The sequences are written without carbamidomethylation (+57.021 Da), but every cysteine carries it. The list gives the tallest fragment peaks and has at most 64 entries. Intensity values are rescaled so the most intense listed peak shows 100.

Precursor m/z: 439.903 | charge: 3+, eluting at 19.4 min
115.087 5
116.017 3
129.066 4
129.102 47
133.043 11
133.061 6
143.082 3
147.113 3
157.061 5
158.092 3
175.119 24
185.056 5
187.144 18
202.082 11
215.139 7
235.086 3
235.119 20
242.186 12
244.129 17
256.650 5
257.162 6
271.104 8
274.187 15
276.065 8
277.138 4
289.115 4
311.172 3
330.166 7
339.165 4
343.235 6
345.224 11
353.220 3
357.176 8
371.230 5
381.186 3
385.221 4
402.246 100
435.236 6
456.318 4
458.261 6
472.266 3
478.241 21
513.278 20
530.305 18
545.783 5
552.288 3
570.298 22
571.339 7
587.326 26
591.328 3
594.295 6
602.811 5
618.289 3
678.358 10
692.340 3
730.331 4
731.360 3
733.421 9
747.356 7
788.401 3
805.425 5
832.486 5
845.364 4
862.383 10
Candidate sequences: {"LKTLDCGQGAVR": "99%"}
Mods: only the fixed ones | Molecular formula: C54H96N18O18S | Monoisotopic mass: 1316.6871 Da | Explained intensity: 63% | Backbone bonds with an ion: 11 of 11 | Observed mass: 1316.687 Da | Order not fixed by the main ion series: none
Ions assigned: 175.12 [y1], 274.19 [y2], 345.22 [y3], 402.25 [y4], 530.31 [y5], 587.33 [y6], 747.36 [y7], 862.38 [y8], 602.81 [y11++], 242.19 [b2], 343.24 [b3], 456.32 [b4], 571.34 [b5], 788.40 [b7], 158.09 [y1-NH3], 257.16 [y2-NH3], 385.22 [y4-NH3], 513.28 [y5-NH3], 570.30 [y6-NH3], 730.33 [y7-NH3], 845.36 [y8-NH3], 594.30 [y11-NH3++], 478.24 [b9-H2O++], 129.07 [internal-GA], 187.14 [internal-TL-CO], 215.14 [internal-TL], 276.07 [internal-DC], 330.17 [internal-TLD], 458.26 [internal-KTLD], 133.04 [immonium C(cam)]

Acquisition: Experimental condition: run type: standard. Fragmentation: HCD. No biological sample was used; the peptides were synthesised.